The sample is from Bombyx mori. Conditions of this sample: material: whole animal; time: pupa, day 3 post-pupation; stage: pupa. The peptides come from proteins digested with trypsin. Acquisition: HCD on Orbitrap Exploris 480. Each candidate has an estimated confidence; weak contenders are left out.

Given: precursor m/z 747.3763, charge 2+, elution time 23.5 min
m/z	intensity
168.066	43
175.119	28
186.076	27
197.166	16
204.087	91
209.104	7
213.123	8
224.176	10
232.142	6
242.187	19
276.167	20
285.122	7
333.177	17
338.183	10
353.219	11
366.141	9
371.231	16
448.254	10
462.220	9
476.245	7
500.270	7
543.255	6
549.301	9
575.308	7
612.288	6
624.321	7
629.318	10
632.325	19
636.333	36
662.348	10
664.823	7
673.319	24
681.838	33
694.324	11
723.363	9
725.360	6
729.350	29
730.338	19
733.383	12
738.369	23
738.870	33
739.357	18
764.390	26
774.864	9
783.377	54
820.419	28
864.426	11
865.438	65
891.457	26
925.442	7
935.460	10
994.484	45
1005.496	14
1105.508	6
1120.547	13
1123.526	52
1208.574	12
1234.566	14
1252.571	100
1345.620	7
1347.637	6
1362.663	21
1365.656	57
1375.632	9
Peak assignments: {"175.12": "y1", "276.17": "y2", "448.25": "y4", "549.30": "y5", "636.33": "y6", "764.39": "y7", "865.44": "y8", "994.48": "y9", "1123.53": "y10", "1252.57": "y11", "1365.66": "y12", "242.19": "b2", "371.23": "b3", "500.27": "b4", "629.32": "b5", "1105.51": "y10-18", "1234.57": "y11-18", "1347.64": "y12-18", "224.18": "b2-18", "353.22": "b3-18", "612.29": "b5-17", "738.37": "prec-18^2", "738.87": "prec-17^2"}
Candidates:
1. KLEEETQSTTATR | 99%
Modified residues: none
Formula: C60H104N18O26
Precursor error: +0.8 ppm
Backbone bonds with an ion: 11 of 12
Protein: Hemolin (A0A8R2M820)
Protein's organism: Bombyx mori
Order taken from the database: T10-A11